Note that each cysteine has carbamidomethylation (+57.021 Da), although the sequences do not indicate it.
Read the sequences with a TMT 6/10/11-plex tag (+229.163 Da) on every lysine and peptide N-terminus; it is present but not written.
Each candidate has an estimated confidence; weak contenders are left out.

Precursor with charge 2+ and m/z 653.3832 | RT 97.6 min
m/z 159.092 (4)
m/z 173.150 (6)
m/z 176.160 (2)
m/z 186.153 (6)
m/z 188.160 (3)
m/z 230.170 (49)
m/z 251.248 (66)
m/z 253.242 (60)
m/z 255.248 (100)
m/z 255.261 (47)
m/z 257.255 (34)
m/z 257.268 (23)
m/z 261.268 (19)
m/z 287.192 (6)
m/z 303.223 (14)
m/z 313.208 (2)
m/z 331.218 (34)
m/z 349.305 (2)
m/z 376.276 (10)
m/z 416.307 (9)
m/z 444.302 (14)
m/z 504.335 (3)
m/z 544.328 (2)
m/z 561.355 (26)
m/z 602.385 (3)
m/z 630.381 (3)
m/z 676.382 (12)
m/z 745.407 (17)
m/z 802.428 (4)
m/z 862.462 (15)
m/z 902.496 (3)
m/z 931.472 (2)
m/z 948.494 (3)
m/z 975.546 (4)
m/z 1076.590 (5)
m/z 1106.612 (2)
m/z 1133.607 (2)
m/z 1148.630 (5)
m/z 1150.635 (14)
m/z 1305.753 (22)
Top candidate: TIWDGQK, probability 99%
Calculated monoisotopic mass: 1304.7494 Da
Precursor mass error: +1.8 ppm
Bond coverage: 6 of 6
Taxon: Cyprinodon variegatus
Neutral mass: 1304.752 Da
Labelled peaks: Imm-W = 159.092; whole tag = 230.170; a1 = 303.223; b1 = 331.218; y1 = 376.276; a2 = 416.307; b2 = 444.302; y2 = 504.335; y3-NH3 = 544.328; y3 = 561.355; a3 = 602.385; b3 = 630.381; y4 = 676.382; b4 = 745.407; b5 = 802.428; y5 = 862.462; y6 = 975.546; p = 1305.753

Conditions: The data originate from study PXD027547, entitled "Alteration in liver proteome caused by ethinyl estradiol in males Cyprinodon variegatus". The sample comes from Cyprinodon variegatus. Sample details: run type: fraction series; material: liver; sex: male; TMT mix: 5 ethinyl estradiol 100 ng/L pools and 5 solvent control (DMSO) pools; time: 7 days exposure. Proteolytic enzyme: trypsin. The peptides were measured on LTQ Orbitrap Elite.